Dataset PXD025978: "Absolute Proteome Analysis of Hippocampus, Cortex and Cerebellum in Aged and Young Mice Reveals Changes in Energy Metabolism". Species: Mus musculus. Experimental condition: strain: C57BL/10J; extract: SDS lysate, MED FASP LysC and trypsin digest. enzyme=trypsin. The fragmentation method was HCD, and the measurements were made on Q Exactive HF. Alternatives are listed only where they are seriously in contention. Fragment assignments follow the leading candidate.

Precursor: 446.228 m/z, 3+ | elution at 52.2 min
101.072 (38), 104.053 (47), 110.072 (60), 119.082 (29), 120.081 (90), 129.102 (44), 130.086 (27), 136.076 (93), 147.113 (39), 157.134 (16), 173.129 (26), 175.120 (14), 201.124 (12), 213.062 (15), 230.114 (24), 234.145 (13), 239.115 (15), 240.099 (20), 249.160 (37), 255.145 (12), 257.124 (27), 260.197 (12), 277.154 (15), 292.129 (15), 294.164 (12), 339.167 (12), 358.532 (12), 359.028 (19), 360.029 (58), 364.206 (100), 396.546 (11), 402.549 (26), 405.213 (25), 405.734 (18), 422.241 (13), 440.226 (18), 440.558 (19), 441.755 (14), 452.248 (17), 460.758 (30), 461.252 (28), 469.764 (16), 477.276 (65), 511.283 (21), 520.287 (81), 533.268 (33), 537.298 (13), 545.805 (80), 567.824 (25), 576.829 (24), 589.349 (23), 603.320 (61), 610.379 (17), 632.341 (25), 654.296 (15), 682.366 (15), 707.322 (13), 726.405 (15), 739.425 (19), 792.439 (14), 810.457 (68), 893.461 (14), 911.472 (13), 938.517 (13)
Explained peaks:
364.206  y9+++
120.081  immonium F
545.805  y9++
477.276  y8++
603.320  y10++
110.072  immonium H
104.053  immonium M
402.549  y10+++
589.349  y5
440.558  prec-NH3+++
440.226  prec-H2O+++
726.405  y6
441.755  y7++
175.120  y1
537.298  y9-NH3++
255.145  y2-NH3
Candidate: MDHARHGFLPR
Confidence in the match: 0.99
PTMs: none
Molecular formula: C58H89N21O14S
Bonds covered: 7 of 10
Protein match: Myelin basic protein (Mbp, P04370)
Protein positions: 153-163
Measured neutral mass: 1335.662 Da
Cleavage: one end was not made by the enzyme
Order not fixed by the main ion series: G7-P10